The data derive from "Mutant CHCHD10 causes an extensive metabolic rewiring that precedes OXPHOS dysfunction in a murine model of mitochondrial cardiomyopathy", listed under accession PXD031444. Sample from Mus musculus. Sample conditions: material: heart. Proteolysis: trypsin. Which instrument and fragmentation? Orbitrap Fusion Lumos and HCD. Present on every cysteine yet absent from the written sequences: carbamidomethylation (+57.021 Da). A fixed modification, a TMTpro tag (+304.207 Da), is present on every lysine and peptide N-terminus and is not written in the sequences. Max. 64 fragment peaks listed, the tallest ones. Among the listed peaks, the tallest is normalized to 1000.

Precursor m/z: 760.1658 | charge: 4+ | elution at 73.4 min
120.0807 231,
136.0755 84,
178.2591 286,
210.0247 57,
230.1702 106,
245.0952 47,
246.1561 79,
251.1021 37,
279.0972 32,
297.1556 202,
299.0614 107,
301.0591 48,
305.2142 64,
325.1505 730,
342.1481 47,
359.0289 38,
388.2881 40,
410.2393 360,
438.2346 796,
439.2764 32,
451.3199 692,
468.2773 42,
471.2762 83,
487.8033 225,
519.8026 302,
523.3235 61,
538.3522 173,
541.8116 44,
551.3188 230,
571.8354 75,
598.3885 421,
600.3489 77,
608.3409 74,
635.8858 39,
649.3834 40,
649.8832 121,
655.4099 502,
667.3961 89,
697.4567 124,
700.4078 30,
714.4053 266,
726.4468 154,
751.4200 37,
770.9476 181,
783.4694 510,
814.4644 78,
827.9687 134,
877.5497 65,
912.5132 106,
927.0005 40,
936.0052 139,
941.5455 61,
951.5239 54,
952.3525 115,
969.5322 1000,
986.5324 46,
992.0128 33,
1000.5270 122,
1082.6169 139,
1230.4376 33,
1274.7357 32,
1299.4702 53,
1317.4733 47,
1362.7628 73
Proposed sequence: EKFEGVELNTDEPPM[Oxidation]VFK [99%]
Modified residues: oxidation on M15
Theoretical neutral mass: 3036.6300 Da
Mass error: +1.4 ppm
Cleavages seen: 12 of 17
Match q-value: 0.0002
Source protein: Ubiquitin carboxyl-terminal hydrolase 14 (Usp14, Q9JMA1)
Position in protein: 13-30
Species: Mus musculus
Order not fixed by the main ion series: E1-E4, T10-D11, P14-M15
Matched peaks: 451.3199 is y1; 598.3885 is y2; 697.4567 is y3; 941.5455 is y5; 471.2762 is y5^2+; 519.8026 is y6^2+; 571.8354 is b4^2+; 600.3489 is b5^2+; 649.8832 is b6^2+; 714.4053 is b7^2+; 770.9476 is b8^2+; 827.9687 is b9^2+; 936.0052 is b11^2+; 1000.5270 is b12^2+; 877.5497 is y5-64; 439.2764 is y5-64^2+; 487.8033 is y6-64^2+; 927.0005 is b11-18^2+; 992.0128 is b12-17^2+; 342.1481 is int. PPM[Oxidation]; 120.0807 is immonium F; 305.2142 is tag ion